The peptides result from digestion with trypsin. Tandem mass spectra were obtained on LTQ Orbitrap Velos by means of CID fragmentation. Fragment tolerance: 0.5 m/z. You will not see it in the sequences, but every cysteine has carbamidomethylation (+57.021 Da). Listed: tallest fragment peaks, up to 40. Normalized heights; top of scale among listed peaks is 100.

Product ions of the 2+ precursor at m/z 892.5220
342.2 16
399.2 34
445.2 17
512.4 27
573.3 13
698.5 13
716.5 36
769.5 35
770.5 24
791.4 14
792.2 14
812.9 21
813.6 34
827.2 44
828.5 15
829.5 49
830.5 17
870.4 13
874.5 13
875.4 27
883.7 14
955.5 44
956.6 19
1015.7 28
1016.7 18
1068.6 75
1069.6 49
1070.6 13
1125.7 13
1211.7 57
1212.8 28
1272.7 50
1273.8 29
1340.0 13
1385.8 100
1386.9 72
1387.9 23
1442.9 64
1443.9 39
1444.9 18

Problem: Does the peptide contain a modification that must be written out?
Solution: No, nothing to report.

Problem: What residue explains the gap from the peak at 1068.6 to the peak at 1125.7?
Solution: gap=57.1; residue=glycine (G); residue mass=57.0

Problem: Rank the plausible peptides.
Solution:
#1 TTIEKPVWLGFLGPII [very strong, 99%]

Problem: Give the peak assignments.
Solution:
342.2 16 y(3)
399.2 34 y(4)
445.2 17 b(4)
512.4 27 y(5)
573.3 13 b(5)
698.5 13 y(7)-H2O
716.5 36 y(7)
769.5 35 b(7)
770.5 24 ?
791.4 14 y(14) 2+
792.2 14 ?
812.9 21 ?
813.6 34 ?
827.2 44 b(15) 2+
828.5 15 ?
829.5 49 y(8)
830.5 17 y(8) M+1
870.4 13 ?
874.5 13 ?
875.4 27 ?
883.7 14 precursor-H2O 2+
955.5 44 b(8)
956.6 19 b(8) M+1
1015.7 28 y(9)
1016.7 18 y(9) M+1
1068.6 75 b(9)
1069.6 49 b(9) M+1
1070.6 13 ?
1125.7 13 b(10)
1211.7 57 y(11)
1212.8 28 y(11) M+1
1272.7 50 b(11)
1273.8 29 b(11) M+1
1340.0 13 ?
1385.8 100 b(12)
1386.9 72 b(12) M+1
1387.9 23 ?
1442.9 64 b(13)
1443.9 39 b(13) M+1
1444.9 18 ?

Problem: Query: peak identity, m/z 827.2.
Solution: The ion observed at m/z 827.2 is b(15) 2+. It represents the first 15 residues (TTIEKPVWLGFLGPI), charge 2+.

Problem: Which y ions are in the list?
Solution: y3, y4, y5, y7, y8, y9, y11 and y14.